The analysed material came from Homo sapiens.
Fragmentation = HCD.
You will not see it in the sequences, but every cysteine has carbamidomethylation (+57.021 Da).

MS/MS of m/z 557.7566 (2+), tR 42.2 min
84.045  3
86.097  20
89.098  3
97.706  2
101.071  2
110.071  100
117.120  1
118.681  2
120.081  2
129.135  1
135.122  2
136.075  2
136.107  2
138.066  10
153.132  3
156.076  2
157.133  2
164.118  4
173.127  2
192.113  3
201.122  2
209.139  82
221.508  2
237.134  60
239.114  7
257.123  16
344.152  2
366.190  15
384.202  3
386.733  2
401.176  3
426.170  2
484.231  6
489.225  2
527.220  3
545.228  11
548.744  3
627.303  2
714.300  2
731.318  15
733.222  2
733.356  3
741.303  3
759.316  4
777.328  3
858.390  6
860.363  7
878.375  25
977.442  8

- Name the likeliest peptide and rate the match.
  HVFWGSGSHT
Estimated confidence: confident, 99%

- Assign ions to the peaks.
  110.071 is imm(H), 120.081 is imm(F), 209.139 is a2, 237.134 is b2, 239.114 is y2-H2O, 257.123 is y2, 344.152 is y3, 366.190 is b3-H2O, 384.202 is b3, 401.176 is y4, 489.225 is y9^2, 527.220 is y6-H2O, 545.228 is y6, 548.744 is p-H2O^2, 627.303 is b5, 858.390 is b8, 860.363 is y8-H2O, 878.375 is y8, 977.442 is y9

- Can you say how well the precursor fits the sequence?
  m/z (calc) = 557.7569; error = -0.5 ppm.

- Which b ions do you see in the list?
  b2, b3, b5 and b8.

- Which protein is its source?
  Transferrin receptor protein 1 (TFRC, P02786), residues 699 to 708.